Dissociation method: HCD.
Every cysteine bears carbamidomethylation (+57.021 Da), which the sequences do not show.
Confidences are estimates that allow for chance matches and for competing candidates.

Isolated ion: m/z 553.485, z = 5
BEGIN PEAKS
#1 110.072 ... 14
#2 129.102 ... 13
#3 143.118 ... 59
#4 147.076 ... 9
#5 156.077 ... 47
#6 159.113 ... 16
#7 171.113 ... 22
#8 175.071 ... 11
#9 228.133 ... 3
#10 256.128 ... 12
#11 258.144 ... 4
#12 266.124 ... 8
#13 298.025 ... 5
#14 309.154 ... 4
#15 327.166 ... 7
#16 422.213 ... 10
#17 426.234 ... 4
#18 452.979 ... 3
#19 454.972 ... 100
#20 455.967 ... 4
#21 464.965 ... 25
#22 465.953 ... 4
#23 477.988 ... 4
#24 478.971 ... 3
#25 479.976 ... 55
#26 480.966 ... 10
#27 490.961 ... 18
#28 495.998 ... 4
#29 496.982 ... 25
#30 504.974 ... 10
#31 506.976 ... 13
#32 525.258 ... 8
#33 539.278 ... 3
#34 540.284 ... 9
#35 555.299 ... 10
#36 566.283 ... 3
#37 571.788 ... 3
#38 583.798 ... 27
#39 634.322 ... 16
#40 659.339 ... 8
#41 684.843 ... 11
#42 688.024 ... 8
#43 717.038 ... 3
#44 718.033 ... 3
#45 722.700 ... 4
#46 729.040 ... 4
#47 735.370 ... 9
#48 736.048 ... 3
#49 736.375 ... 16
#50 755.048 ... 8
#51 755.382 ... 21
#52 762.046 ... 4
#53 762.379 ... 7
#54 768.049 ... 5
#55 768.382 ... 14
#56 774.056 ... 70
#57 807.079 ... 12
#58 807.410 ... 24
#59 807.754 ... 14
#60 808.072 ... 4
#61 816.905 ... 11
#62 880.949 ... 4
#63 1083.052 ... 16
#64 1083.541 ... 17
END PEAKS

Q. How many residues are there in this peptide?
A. Length: 27 residues.

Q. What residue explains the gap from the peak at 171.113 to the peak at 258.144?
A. A difference of 87.031 is observed; it matches serine (S), residue mass 87.032.

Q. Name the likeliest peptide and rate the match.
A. GLSSVGGGSSTIKYTTTSSSSRKSYKH (99%)

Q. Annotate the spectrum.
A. 156.077 [y1]; 540.284 [y9^2+]; 583.798 [y10^2+]; 634.322 [y11^2+]; 684.843 [y12^2+]; 735.370 [y13^2+]; 816.905 [y14^2+]; 880.949 [y15^2+]; 688.024 [y18^3+]; 717.038 [y19^3+]; 736.048 [y20^3+]; 755.048 [y21^3+]; 774.056 [y22^3+]; 807.079 [y23^3+]; 171.113 [b2]; 258.144 [b3]; 327.166 [b4-H2O]; 426.234 [b5-H2O]; 143.118 [a2]; 110.072 [H immonium]; 807.410 [y23^3+ isotope]

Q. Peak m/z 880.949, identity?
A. m/z 880.949 = y15^2+; the last 15 residues (KYTTTSSSSRKSYKH), charge 2+.

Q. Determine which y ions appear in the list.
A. y1, y9, y10, y11, y12, y13, y14, y15, y18, y19, y20, y21, y22 and y23.

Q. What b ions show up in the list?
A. b2 and b3.